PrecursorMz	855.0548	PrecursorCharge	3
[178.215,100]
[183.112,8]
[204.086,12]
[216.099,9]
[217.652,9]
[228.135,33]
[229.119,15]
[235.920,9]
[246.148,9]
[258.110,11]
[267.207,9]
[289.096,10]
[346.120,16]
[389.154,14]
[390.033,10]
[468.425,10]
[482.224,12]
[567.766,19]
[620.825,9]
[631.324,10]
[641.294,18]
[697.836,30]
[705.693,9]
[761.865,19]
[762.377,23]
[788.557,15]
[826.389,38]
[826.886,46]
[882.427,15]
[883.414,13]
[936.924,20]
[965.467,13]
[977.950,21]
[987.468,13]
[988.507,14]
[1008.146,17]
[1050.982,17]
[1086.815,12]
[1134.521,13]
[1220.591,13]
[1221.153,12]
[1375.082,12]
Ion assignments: 246.148 -> y2 +QV; 641.294 -> b6; 882.427 -> b8 +QL; 1134.521 -> b10 +HD; 567.766 -> b10++; 697.836 -> b12++ +FL; 761.865 -> b13++ +Q; 826.389 -> b14++ +E; 1050.982 -> b18++; 228.135 -> y2-H2O; 229.119 -> y2-NH3; 389.154 -> y3-NH3; 977.950 -> b17-H2O++; 346.120 -> internal-QGC[+57.0215]; 826.886 -> b14++ 13C
Peptide call: [-17.0265]-QRAAC[+57.0215]AQLHDFLQEYGTQGC[+57.0215]QV (0.90)
Chemical formula: C108H163N33O36S2
Theoretical neutral mass: 2562.1380 Da
Precursor error: +1.8 ppm
Matched intensity: 44%
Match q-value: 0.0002
Precursor neutral mass: 2562.143 Da

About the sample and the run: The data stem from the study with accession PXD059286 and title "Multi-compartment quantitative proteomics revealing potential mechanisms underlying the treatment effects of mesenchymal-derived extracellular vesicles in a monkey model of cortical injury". Material from Macaca mulatta was analysed. The sample: material: depleted plasma; health: cortical injury of primary motor cortex; time: 14 days after injury (before second infusion). Protease: trypsin. Instrument used: Orbitrap Fusion Lumos. Fragmentation used: HCD.